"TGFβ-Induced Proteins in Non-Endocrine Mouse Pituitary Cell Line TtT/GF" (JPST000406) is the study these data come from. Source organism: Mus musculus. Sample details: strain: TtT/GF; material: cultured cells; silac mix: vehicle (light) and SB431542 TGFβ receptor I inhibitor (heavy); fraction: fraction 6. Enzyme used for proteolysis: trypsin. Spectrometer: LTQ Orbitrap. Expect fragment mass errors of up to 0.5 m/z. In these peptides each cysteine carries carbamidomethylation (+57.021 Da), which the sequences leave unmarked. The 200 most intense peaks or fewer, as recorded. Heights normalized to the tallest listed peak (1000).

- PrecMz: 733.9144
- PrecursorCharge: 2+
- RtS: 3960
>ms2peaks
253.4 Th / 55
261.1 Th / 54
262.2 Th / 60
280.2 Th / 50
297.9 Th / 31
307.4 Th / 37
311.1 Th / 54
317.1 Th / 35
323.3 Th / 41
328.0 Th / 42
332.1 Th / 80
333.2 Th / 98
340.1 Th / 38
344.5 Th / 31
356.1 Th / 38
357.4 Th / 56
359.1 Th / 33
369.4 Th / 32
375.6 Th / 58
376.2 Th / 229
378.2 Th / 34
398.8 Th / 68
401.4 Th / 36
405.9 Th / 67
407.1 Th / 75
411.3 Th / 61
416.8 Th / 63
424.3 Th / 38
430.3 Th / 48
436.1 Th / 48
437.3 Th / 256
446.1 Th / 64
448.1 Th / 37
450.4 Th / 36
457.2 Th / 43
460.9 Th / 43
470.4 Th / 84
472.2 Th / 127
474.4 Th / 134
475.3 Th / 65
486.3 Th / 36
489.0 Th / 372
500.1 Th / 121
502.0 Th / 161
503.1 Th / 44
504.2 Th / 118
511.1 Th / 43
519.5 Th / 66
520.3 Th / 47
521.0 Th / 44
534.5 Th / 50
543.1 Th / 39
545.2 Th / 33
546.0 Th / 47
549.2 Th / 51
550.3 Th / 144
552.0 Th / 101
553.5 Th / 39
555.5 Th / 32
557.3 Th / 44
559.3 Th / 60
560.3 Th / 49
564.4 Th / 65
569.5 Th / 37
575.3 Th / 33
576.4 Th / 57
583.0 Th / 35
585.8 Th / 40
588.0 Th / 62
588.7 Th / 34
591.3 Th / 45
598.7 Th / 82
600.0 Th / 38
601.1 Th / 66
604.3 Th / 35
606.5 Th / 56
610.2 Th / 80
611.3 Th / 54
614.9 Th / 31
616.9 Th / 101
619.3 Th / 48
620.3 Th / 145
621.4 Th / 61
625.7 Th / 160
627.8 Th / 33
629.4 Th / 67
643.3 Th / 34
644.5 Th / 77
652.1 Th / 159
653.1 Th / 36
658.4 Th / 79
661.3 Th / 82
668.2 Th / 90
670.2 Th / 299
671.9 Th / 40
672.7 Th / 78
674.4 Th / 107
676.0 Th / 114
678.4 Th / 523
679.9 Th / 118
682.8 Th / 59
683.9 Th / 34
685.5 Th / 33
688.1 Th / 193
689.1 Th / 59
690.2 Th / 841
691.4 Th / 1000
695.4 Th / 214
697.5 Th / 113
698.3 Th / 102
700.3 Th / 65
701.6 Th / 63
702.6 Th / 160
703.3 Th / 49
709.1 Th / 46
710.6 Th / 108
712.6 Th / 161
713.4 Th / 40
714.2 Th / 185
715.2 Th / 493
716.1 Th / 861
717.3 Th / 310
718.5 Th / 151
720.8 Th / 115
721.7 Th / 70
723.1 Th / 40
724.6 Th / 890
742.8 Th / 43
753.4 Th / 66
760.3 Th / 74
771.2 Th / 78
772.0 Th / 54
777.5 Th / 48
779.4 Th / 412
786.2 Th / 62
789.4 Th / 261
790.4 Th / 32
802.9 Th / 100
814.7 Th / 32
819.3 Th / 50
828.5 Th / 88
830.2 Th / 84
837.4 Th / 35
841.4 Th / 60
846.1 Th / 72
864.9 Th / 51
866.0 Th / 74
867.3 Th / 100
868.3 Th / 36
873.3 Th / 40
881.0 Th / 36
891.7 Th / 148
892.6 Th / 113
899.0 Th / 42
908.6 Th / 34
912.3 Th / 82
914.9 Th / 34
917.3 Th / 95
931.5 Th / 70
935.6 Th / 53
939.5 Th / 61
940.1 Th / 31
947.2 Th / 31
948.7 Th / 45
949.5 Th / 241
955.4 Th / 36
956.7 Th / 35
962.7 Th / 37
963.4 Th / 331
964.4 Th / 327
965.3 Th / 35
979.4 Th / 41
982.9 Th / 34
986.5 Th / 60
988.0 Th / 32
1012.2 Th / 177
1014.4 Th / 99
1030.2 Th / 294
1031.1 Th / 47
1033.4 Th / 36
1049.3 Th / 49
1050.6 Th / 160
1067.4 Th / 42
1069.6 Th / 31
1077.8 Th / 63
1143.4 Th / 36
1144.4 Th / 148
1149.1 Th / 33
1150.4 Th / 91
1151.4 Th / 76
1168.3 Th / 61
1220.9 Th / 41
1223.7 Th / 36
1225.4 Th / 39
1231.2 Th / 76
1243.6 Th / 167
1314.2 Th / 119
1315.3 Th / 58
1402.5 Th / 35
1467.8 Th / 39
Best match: DTVTTGLTGALNVAK(+6) - uncertain; or DTVTTGLTGAINVAK(+6) - uncertain
The I/L forms fit the peaks equally well.
Precursor neutral mass: 1465.814 Da
Fragment matches under the best match: 323.3 (y3), 437.3 (y4), 500.1 (b5-H2O), 550.3 (y5), 575.3 (b6), 625.7 (y13(2+)), 661.3 (y7-NH3), 670.2 (b7-H2O), 678.4 (y7), 724.6 (p-H2O(2+)), 779.4 (y8), 789.4 (b8), 790.4 (b8 13C), 828.5 (b9-H2O), 917.3 (b10), 949.5 (y10), 1050.6 (y11), 1144.4 (b12), 1243.6 (b13)